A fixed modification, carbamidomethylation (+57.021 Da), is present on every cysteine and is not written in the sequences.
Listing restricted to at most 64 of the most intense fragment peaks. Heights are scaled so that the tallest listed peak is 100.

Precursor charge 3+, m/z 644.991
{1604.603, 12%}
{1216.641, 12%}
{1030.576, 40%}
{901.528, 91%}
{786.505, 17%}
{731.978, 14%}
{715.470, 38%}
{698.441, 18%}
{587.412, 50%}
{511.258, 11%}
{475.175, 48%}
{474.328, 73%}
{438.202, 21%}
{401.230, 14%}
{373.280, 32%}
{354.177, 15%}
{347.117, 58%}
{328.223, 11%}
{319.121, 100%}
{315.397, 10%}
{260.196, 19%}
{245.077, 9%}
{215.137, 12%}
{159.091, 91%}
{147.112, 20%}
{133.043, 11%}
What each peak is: y1 (147.112) | y2 (260.196) | y3 (373.280) | y4 (474.328) | y5 (587.412) | y6 (715.470) | y7 (786.505) | y8 (901.528) | y9 (1030.576) | b2 (347.117) | b3 (475.175) | y6-NH3 (698.441) | a1 (133.043) | a2 (319.121) | int(IT) (215.137) | int(ED) (245.077) | int(ITL) (328.223) | imm W (159.091)
Likeliest peptide: CWQK(gg)WEDAQITLLK 0.99
Formula: C87H133N23O25S; Monoisotopic mass: 1931.9564 Da; Intensity explained: 87%; Bonds covered: 11 of 13; Neutral mass: 1931.951 Da; Order not shown by the fragments: C1-W2, K4-W5

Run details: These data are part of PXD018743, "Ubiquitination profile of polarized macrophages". The material is from Mus musculus. The digestion used trypsin. Instrument: Q Exactive (fragmentation by HCD).